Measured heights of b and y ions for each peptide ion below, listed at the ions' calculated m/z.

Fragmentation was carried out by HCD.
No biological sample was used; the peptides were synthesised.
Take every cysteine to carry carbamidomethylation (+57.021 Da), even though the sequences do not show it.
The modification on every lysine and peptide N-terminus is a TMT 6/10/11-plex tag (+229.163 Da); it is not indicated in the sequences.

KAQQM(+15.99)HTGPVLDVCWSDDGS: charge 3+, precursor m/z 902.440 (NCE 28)
peak_mz 106.050, y 200, id y1; peak_mz 163.071, y 300, id y2; peak_mz 278.098, y 600, id y3; peak_mz 393.125, y 600, id y4; peak_mz 457.795, y 400, id b4(2+); peak_mz 480.157, y 1500, id y5; peak_mz 531.312, y 600, id b5(2+); peak_mz 587.428, y 500, id b1
peak_mz 599.842, y 1801, id b6(2+); peak_mz 650.366, y 6299, id b7(2+); peak_mz 666.237, y 2700, id y6; peak_mz 678.877, y 1801, id b8(2+); peak_mz 727.403, y 800, id b9(2+); peak_mz 776.937, y 5601, id b10(2+); peak_mz 826.267, y 2500, id y7; peak_mz 833.479, y 3401, id b11(2+)
peak_mz 890.993, y 10000, id b12(2+); peak_mz 925.336, y 500, id y8; peak_mz 940.527, y 7598, id b13(2+); peak_mz 1020.542, y 4299, id b14(2+); peak_mz 1113.582, y 1200, id b15(2+); peak_mz 1198.677, y 400, id b6

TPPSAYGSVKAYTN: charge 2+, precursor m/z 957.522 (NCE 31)
peak_mz 234.108, y 100, id y2; peak_mz 331.218, y 7002, id b1; peak_mz 612.355, y 200, id b4; peak_mz 683.393, y 300, id b5; peak_mz 723.922, y 1300, id b10(2+); peak_mz 743.891, y 400, id y12(2+); peak_mz 759.440, y 1300, id b11(2+); peak_mz 792.417, y 10000, id y13(2+)
peak_mz 825.467, y 600, id y5; peak_mz 840.972, y 1500, id b12(2+); peak_mz 846.456, y 200, id b6; peak_mz 891.496, y 1300, id b13(2+); peak_mz 924.535, y 200, id y6; peak_mz 1011.567, y 100, id y7; peak_mz 1068.589, y 600, id y8; peak_mz 1089.578, y 200, id b9
peak_mz 1231.652, y 300, id y9; peak_mz 1302.689, y 100, id y10; peak_mz 1486.774, y 200, id y12; peak_mz 1583.827, y 600, id y13

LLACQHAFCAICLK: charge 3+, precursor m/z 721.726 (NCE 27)
peak_mz 376.276, y 3333, id y1; peak_mz 476.765, y 6665, id b6(2+); peak_mz 489.360, y 2500, id y2; peak_mz 512.284, y 10000, id b7(2+); peak_mz 585.818, y 5000, id b8(2+); peak_mz 649.390, y 6665, id y3; peak_mz 665.833, y 5000, id b9(2+); peak_mz 674.857, y 833, id y9(2+)
peak_mz 701.352, y 6665, id b10(2+); peak_mz 757.894, y 3333, id b11(2+); peak_mz 762.474, y 3333, id y4; peak_mz 815.465, y 1666, id b5; peak_mz 833.512, y 2500, id y5; peak_mz 837.909, y 833, id b12(2+); peak_mz 993.542, y 2500, id y6; peak_mz 1140.611, y 2500, id y7
peak_mz 1211.648, y 833, id y8

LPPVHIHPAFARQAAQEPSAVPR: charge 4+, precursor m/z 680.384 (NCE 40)
peak_mz 175.119, y 1300, id y1; peak_mz 272.172, y 1000, id y2; peak_mz 313.685, y 200, id y6(2+); peak_mz 343.254, y 3799, id b1; peak_mz 371.240, y 200, id y3; peak_mz 387.247, y 3799, id b5(2+); peak_mz 440.307, y 600, id b2; peak_mz 442.277, y 200, id y4
peak_mz 443.789, y 500, id b6(2+); peak_mz 512.319, y 500, id b7(2+); peak_mz 529.309, y 400, id y5; peak_mz 596.364, y 200, id b9(2+); peak_mz 626.362, y 3799, id y6; peak_mz 636.428, y 6802, id b4; peak_mz 655.378, y 400, id b16(3+); peak_mz 698.392, y 200, id b17(3+)
peak_mz 755.405, y 300, id y7; peak_mz 764.405, y 500, id y14(2+); peak_mz 773.487, y 2400, id b5; peak_mz 799.924, y 800, id y15(2+); peak_mz 848.450, y 10000, id y16(2+); peak_mz 883.463, y 400, id y8; peak_mz 886.571, y 900, id b6; peak_mz 916.979, y 3000, id y17(2+)
peak_mz 954.500, y 600, id y9; peak_mz 973.521, y 700, id y18(2+); peak_mz 1025.537, y 700, id y10; peak_mz 1153.596, y 800, id y11

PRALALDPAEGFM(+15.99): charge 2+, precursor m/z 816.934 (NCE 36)
peak_mz 166.053, y 6499, id y1; peak_mz 313.122, y 1899, id y2; peak_mz 370.143, y 600, id y3; peak_mz 426.287, y 300, id b6(2+); peak_mz 483.324, y 700, id b2; peak_mz 483.800, y 10000, id b7(2+); peak_mz 499.186, y 200, id y4; peak_mz 532.327, y 1200, id b8(2+)
peak_mz 554.361, y 800, id b3; peak_mz 567.845, y 1400, id b9(2+); peak_mz 632.367, y 1200, id b10(2+); peak_mz 660.877, y 1500, id b11(2+); peak_mz 667.276, y 600, id y6; peak_mz 667.445, y 400, id b4; peak_mz 738.482, y 600, id b5; peak_mz 851.566, y 600, id b6
peak_mz 966.593, y 6499, id b7; peak_mz 1134.683, y 400, id b9; peak_mz 1263.726, y 400, id b10; peak_mz 1320.747, y 300, id b11

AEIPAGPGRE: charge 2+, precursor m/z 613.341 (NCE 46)
peak_mz 301.207, y 3701, id b1; peak_mz 430.250, y 10000, id b2; peak_mz 458.236, y 1000, id y4; peak_mz 515.257, y 1000, id y5; peak_mz 543.334, y 6499, id b3; peak_mz 640.387, y 1100, id b4; peak_mz 683.347, y 2300, id y7; peak_mz 711.424, y 1200, id b5
peak_mz 768.445, y 1801, id b6; peak_mz 796.431, y 2500, id y8; peak_mz 925.474, y 1300, id y9

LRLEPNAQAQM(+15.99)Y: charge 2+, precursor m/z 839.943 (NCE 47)
peak_mz 182.081, y 2600, id y1; peak_mz 329.117, y 1200, id y2; peak_mz 343.254, y 3401, id b1; peak_mz 476.793, y 10000, id b6(2+); peak_mz 499.355, y 4399, id b2; peak_mz 512.311, y 2400, id b7(2+); peak_mz 576.340, y 3401, id b8(2+); peak_mz 611.859, y 1200, id b9(2+)
peak_mz 612.439, y 800, id b3; peak_mz 741.482, y 5200, id b4; peak_mz 952.578, y 6802, id b6; peak_mz 1023.615, y 4399, id b7; peak_mz 1151.673, y 2200, id b8

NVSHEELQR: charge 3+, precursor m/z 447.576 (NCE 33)
peak_mz 175.119, y 3301, id y1; peak_mz 303.178, y 1200, id y2; peak_mz 334.190, y 3201, id b4(2+); peak_mz 344.213, y 1899, id b1; peak_mz 398.711, y 3301, id b5(2+); peak_mz 406.206, y 2600, id y6(2+); peak_mz 416.262, y 2600, id y3; peak_mz 443.282, y 3601, id b2
peak_mz 463.232, y 2700, id b6(2+); peak_mz 519.775, y 1000, id b7(2+); peak_mz 530.314, y 10000, id b3; peak_mz 545.304, y 5898, id y4; peak_mz 667.372, y 700, id b4; peak_mz 674.347, y 8599, id y5; peak_mz 811.406, y 1200, id y6

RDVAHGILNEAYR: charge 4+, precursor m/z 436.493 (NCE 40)
peak_mz 175.119, y 10000, id y1; peak_mz 193.639, y 500, id b1(2+); peak_mz 251.153, y 3301, id b2(2+); peak_mz 270.159, y 2600, id b5(3+); peak_mz 289.166, y 400, id b6(3+); peak_mz 300.687, y 900, id b3(2+); peak_mz 336.206, y 3501, id b4(2+); peak_mz 338.182, y 1700, id y2
peak_mz 386.271, y 900, id b1; peak_mz 404.735, y 4600, id b5(2+); peak_mz 409.219, y 2300, id y3; peak_mz 433.246, y 8999, id b6(2+); peak_mz 489.788, y 1300, id b7(2+); peak_mz 501.298, y 1000, id b2; peak_mz 538.262, y 1300, id y4; peak_mz 600.367, y 700, id b3
peak_mz 652.305, y 2100, id y5; peak_mz 671.404, y 1700, id b4; peak_mz 765.389, y 1000, id y6; peak_mz 865.484, y 400, id b6

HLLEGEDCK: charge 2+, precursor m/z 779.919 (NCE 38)
peak_mz 367.229, y 10000, id b1; peak_mz 376.276, y 2300, id y1; peak_mz 480.313, y 6602, id b2; peak_mz 536.306, y 6401, id y2; peak_mz 593.397, y 2700, id b3; peak_mz 722.440, y 2200, id b4; peak_mz 779.461, y 3000, id b5; peak_mz 837.397, y 3999, id y5
peak_mz 966.440, y 2400, id y6; peak_mz 1023.531, y 2000, id b7; peak_mz 1079.524, y 3000, id y7; peak_mz 1192.608, y 2700, id y8

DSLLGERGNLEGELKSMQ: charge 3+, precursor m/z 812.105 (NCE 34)
peak_mz 147.076, y 5386, id y1; peak_mz 278.117, y 769, id y2; peak_mz 345.197, y 10000, id b1; peak_mz 432.229, y 3845, id b2; peak_mz 500.785, y 2307, id b7(2+); peak_mz 545.313, y 6152, id b3; peak_mz 586.317, y 1538, id b9(2+); peak_mz 642.859, y 769, id b10(2+)
peak_mz 658.397, y 6152, id b4; peak_mz 707.380, y 4614, id b11(2+); peak_mz 715.419, y 3076, id b5; peak_mz 722.407, y 3076, id y4; peak_mz 795.927, y 2307, id y12(2+); peak_mz 800.412, y 3845, id b13(2+); peak_mz 835.491, y 2307, id y5; peak_mz 844.461, y 3076, id b6
peak_mz 856.954, y 1538, id b14(2+); peak_mz 888.959, y 769, id y14(2+); peak_mz 945.501, y 769, id y15(2+); peak_mz 964.534, y 769, id y6; peak_mz 1000.562, y 769, id b7; peak_mz 1002.043, y 769, id y16(2+); peak_mz 1021.555, y 3845, id y7; peak_mz 1045.559, y 3076, id y17(2+)
peak_mz 1150.598, y 1538, id y8; peak_mz 1434.746, y 769, id y11

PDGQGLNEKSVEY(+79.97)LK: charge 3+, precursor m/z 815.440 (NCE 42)
peak_mz 376.276, y 10000, id y1; peak_mz 442.250, y 10000, id b2; peak_mz 489.360, y 1899, id y2; peak_mz 499.271, y 1100, id b3; peak_mz 627.330, y 1899, id b4; peak_mz 684.351, y 2200, id b5; peak_mz 699.393, y 1300, id b9(2+); peak_mz 702.899, y 500, id y7(2+)
peak_mz 732.389, y 1300, id y3; peak_mz 742.909, y 1500, id b10(2+); peak_mz 792.443, y 500, id b11(2+); peak_mz 797.435, y 1400, id b6; peak_mz 856.965, y 1500, id b12(2+); peak_mz 861.432, y 900, id y4; peak_mz 911.478, y 1300, id b7; peak_mz 960.500, y 800, id y5
peak_mz 1040.521, y 1700, id b8; peak_mz 1047.532, y 1100, id y6

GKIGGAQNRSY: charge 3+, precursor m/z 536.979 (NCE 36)
peak_mz 182.081, y 2500, id y1; peak_mz 269.113, y 2000, id y2; peak_mz 287.192, y 700, id b1; peak_mz 322.728, y 2200, id b2(2+); peak_mz 379.270, y 1200, id b3(2+); peak_mz 407.781, y 1400, id b4(2+); peak_mz 425.214, y 700, id y3; peak_mz 436.292, y 2300, id b5(2+)
peak_mz 471.810, y 6802, id b6(2+); peak_mz 535.840, y 10000, id b7(2+); peak_mz 539.257, y 1000, id y4; peak_mz 592.861, y 7100, id b8(2+); peak_mz 661.873, y 1400, id y10(2+); peak_mz 667.316, y 1000, id y5; peak_mz 795.374, y 2000, id y7; peak_mz 852.396, y 6201, id y8
peak_mz 965.480, y 3201, id y9